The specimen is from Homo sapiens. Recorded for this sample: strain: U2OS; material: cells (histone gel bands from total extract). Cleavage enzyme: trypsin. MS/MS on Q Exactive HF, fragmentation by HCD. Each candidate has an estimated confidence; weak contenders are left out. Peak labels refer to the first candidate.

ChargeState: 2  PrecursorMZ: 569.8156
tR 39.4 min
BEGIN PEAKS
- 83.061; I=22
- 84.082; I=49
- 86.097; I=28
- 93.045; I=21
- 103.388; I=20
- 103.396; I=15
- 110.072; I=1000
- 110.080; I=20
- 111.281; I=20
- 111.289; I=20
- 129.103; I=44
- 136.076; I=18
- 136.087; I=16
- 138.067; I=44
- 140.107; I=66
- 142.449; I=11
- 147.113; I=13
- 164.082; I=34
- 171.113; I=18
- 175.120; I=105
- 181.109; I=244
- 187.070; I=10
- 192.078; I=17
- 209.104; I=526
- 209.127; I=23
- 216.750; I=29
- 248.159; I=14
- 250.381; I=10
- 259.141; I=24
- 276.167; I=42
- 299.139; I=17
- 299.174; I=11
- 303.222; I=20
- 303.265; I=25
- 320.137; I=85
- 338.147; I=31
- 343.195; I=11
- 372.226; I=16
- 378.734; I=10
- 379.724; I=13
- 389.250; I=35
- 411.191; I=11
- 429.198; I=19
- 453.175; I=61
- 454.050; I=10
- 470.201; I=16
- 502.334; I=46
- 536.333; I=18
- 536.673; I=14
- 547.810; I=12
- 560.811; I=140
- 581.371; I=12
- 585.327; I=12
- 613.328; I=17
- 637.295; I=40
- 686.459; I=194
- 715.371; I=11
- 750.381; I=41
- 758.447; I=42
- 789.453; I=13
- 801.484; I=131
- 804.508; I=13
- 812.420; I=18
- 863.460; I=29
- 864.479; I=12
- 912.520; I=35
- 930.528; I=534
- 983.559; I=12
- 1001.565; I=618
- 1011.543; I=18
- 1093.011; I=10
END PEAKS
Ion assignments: 84.082 -> imm K-NH3, 86.097 -> imm L/I, 110.072 -> imm H, 129.103 -> y1-H2O, 147.113 -> y1, 181.109 -> a2, 209.104 -> b2, 320.137 -> b3-H2O, 338.147 -> b3, 372.226 -> y3-NH3, 389.250 -> y3, 560.811 -> p-H2O²⁺, 750.381 -> b6, 801.484 -> y6, 912.520 -> y7-H2O, 930.528 -> y7
Assignment: AHEK(prop)LDNKK - 75%; or HAEK(prop)LDNKK - 10%
These differ by one swap of neighbours.
Precursor neutral mass: 1137.617 Da